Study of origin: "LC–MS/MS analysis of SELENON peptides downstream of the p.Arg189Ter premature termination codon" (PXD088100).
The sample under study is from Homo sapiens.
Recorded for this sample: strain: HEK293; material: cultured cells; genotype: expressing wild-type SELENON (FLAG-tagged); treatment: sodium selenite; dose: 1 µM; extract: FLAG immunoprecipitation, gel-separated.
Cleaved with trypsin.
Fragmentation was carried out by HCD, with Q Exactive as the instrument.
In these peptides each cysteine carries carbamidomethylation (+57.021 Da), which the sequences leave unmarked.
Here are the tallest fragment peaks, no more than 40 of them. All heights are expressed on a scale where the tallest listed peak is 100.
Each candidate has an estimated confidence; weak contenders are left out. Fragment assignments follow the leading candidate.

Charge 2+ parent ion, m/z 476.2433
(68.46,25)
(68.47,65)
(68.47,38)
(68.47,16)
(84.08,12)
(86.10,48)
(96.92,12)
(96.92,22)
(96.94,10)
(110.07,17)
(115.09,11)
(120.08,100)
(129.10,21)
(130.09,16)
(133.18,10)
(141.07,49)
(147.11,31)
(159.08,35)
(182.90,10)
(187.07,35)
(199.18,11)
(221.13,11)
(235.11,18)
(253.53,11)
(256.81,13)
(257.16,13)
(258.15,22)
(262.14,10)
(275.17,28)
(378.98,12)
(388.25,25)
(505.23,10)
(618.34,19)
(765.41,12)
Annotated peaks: 147.11 is y1, 388.25 is y3, 618.34 is y5, 765.41 is y6, 187.07 is b2, 129.10 is y1-H2O, 130.09 is y1-NH3, 159.08 is a2, 84.08 is immonium K-NH3, 86.10 is immonium L/I, 120.08 is immonium F
Peptide matches:
* EGFETQLK [0.70]
* EGFETLQK [0.25]